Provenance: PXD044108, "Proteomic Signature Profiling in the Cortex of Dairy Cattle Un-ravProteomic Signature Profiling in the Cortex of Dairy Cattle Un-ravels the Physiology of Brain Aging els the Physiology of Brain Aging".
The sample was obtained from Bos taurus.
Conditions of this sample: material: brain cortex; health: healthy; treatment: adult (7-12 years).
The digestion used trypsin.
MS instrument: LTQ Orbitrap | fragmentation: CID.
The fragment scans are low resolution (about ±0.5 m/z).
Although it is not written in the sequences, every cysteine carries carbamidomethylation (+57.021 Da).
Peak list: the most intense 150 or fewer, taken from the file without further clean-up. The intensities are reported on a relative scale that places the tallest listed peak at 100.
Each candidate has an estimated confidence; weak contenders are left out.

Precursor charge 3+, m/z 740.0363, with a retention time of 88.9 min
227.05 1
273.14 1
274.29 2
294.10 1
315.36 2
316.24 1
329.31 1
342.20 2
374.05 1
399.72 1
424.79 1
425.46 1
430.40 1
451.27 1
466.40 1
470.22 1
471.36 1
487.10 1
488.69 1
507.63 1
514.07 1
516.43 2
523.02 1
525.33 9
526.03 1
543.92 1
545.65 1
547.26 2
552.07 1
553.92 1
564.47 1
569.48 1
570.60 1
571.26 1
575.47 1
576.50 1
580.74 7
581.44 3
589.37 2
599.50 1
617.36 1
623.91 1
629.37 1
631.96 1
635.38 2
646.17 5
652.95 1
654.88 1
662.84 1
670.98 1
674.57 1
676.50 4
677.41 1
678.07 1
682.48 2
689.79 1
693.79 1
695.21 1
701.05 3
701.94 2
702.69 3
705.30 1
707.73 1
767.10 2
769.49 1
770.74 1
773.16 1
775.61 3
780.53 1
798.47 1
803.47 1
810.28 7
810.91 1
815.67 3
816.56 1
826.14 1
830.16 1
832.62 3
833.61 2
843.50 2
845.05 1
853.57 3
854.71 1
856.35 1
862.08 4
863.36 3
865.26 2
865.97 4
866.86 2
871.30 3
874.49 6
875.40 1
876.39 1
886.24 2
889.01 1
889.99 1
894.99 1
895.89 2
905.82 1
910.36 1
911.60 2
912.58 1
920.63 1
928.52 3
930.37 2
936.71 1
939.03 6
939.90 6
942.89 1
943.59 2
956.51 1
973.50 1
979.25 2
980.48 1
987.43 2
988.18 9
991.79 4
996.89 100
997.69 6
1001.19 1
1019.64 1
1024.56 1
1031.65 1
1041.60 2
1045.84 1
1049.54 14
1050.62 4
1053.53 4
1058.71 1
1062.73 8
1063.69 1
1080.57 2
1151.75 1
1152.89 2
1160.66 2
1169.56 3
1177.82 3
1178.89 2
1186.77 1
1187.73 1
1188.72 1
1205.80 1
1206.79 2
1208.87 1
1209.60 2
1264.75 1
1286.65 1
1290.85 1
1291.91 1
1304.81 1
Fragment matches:
ion	m/z
b3	342.20
y9^2+	525.33
y11^2+	646.17
y14^2+	810.28
y15^2+	874.49
b8	928.52
y16^2+	939.03
y17^2+	996.89
y9	1049.54
y9 isotope	1050.62
b10	1169.56
First choice: LIDEETNIIQPSTEHTYSK (99%)
Modifications: none; Calculated monoisotopic mass: 2217.0801 Da; Precursor mass error: +3.1 ppm; Protein: Microtubule-associated protein (MAP2, F1MEW3); Position in protein: 630-648; Neutral mass: 2217.087 Da; Stretches of unproven order: T6-I8, I9-Q10, P11-K19